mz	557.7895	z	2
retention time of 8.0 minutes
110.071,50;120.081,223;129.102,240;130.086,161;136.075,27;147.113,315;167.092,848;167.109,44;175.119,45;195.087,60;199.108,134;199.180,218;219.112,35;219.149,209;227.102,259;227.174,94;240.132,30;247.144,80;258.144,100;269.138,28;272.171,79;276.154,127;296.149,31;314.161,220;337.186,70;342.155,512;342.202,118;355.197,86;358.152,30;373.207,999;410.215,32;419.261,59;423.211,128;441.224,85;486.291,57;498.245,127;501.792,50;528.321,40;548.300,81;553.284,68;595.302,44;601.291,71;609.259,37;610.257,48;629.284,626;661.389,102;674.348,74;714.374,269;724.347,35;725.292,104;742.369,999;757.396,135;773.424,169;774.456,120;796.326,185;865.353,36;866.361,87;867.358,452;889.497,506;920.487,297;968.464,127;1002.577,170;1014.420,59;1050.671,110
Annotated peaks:
147.113 y1
276.154 y2
373.207 y3
486.291 y4
258.144 b2
629.284 b5
742.369 b6
968.464 b8
129.102 y1-H2O
130.086 y1-NH3
355.197 y3-H2O
240.132 b2-H2O
601.291 a5
714.374 a6
Sequences that fit:
  KEDQQLPEK (0.70)

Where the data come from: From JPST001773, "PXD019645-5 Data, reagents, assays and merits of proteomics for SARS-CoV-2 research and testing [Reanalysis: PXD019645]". Cleaved with trypsin. MS/MS acquired on Orbitrap Fusion Lumos.